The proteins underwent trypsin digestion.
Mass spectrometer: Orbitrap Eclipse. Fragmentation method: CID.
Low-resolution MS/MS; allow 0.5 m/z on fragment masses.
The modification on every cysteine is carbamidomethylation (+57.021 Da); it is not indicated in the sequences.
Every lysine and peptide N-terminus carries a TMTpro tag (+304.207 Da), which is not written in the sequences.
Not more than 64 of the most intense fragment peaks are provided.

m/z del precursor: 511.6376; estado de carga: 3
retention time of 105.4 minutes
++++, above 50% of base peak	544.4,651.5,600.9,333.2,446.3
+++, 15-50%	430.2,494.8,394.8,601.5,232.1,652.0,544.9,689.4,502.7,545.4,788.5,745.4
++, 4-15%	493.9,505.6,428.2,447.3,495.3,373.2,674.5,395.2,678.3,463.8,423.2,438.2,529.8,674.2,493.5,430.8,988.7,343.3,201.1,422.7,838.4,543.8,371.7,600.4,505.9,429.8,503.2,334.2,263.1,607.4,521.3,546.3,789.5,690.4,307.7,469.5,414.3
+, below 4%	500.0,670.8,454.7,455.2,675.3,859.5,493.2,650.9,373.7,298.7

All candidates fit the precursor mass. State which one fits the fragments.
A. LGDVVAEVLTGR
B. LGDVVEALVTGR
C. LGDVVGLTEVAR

Which one? A, LGDVVAEVLTGR. Matched b and y fragment ions: 13 for A, 10 for B and 6 for C.

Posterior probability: 0.99
Annotated peaks:
ion	m/z
y2	232.1
y3	333.2
y4	446.3
y5	545.4
y6	674.5
y7	745.4
y7(2+)	373.2
y8(2+)	422.7
y10(2+)	529.8
b4	689.4
b5	788.5
b5(2+)	394.8
b6	859.5
b6(2+)	430.2
b7	988.7
b7(2+)	494.8
b8(2+)	544.4
b9(2+)	600.9
b10(2+)	651.5
y4-18	428.2
parent-18(3+)	505.6
y5 13C	546.3
b4 13C	690.4
b5 13C	789.5